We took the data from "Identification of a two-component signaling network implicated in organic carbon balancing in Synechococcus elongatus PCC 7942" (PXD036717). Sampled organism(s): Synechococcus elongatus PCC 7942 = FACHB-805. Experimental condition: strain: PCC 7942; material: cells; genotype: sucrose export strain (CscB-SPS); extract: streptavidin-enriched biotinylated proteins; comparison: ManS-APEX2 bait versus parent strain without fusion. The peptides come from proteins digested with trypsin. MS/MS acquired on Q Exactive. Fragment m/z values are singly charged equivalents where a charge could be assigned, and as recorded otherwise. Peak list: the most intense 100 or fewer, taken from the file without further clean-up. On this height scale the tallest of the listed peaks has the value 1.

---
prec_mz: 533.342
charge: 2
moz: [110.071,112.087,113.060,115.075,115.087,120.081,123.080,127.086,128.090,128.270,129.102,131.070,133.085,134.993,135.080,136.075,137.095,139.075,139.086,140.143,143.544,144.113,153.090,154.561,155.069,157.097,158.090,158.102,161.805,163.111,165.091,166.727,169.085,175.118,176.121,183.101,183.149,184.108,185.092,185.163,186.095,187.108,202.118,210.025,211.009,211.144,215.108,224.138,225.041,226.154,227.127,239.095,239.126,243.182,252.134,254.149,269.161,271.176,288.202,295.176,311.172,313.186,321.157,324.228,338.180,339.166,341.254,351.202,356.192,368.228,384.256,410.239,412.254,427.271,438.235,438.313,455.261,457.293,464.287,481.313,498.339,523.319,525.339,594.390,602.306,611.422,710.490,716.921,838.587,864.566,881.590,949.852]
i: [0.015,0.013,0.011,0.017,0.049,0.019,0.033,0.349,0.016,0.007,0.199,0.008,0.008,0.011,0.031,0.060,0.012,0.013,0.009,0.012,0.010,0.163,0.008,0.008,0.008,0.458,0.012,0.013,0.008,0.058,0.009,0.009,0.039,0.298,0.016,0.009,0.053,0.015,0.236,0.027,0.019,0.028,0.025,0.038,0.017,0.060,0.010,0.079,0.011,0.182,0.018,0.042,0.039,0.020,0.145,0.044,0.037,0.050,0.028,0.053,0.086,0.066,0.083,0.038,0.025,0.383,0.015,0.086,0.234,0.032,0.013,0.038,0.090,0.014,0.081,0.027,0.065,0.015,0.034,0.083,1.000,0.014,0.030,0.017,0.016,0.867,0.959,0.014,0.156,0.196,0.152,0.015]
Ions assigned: 112.087 immonium R-NH3; 157.097 a2; 158.090 y1-NH3; 158.102 a2 iso1; 175.118 y1; 176.121 y1 iso1; 183.149 int(LP-CO); 185.092 b2; 186.095 b2 iso1; 211.144 int(LP); 269.161 int(PK(carb)); 271.176 y2-NH3; 288.202 y2; 324.228 int(LPL); 338.180 b3-H2O; 339.166 b3-NH3; 356.192 b3; 368.228 int(PK(carb)V); 384.256 y3-NH3; 438.235 b4-NH3; 455.261 b4; 481.313 y4-NH3; 498.339 y4; 594.390 y5-NH3; 611.422 y5; 710.490 y6; 864.566 y7-NH3; 881.590 y7
Leading candidate: SPK(carb)VLPLLR, probability 90%
Modifications: carbamylation on K3 | Molecular formula: C49H88N14O12 | Monoisotopic mass: 1064.6706 Da | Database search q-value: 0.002 | Measured neutral mass: 1064.669 Da